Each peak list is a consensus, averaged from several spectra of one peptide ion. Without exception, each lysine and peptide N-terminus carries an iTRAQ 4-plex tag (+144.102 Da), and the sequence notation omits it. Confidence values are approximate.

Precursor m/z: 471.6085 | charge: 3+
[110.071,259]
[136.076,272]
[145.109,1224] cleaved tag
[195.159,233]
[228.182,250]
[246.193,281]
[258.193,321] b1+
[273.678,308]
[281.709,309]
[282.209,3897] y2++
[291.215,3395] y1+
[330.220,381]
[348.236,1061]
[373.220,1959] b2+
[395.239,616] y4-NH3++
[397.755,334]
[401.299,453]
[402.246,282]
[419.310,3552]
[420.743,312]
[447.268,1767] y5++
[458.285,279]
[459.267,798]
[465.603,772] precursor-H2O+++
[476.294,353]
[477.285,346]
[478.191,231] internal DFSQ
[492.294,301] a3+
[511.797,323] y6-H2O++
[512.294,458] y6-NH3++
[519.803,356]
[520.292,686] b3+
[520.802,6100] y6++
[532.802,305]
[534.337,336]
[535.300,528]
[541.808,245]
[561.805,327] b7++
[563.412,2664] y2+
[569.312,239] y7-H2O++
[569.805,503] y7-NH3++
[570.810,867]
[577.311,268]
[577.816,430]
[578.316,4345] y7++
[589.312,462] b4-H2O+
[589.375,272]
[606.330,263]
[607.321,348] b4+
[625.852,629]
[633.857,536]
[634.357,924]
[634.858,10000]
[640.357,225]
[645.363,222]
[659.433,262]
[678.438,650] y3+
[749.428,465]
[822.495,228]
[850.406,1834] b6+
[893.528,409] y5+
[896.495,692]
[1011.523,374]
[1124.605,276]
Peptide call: LDFSQDKK
Probability correct: 99%
Molecular formula: C55[13C]9H105N14[15N]3O18; Monoisotopic mass: 1411.8036 Da; Intensity explained: 54%; Bond coverage: 7 of 7; Residues the ladder does not order: none

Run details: Sample from Plasmodium falciparum. Fragmented using HCD.